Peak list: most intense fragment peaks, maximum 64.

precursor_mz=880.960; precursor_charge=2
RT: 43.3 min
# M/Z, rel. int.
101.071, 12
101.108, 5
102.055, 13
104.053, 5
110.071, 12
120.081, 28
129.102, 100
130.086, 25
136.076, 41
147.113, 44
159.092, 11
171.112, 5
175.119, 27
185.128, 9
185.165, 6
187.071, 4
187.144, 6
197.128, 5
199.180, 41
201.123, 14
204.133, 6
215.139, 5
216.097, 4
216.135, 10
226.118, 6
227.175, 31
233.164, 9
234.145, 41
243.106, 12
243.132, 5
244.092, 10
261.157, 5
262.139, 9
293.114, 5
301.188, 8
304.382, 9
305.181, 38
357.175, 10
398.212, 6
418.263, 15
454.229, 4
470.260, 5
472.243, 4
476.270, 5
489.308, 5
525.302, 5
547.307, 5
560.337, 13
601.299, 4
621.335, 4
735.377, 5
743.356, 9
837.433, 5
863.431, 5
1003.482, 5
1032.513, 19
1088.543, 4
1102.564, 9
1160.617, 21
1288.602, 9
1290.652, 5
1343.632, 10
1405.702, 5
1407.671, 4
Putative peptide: none found
Neutral mass: 1759.905 Da

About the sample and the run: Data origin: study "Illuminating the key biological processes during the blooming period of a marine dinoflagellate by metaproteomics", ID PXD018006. Sample source (organism): Prorocentrum donghaiense. Conditions of this sample: material: cells (field phytoplankton); setting: coastal sea, dinoflagellate bloom area; extract: tryptic peptides, high-pH reversed-phase fraction. Protease used: trypsin. Precursors were fragmented using HCD; instrument: Q Exactive HF.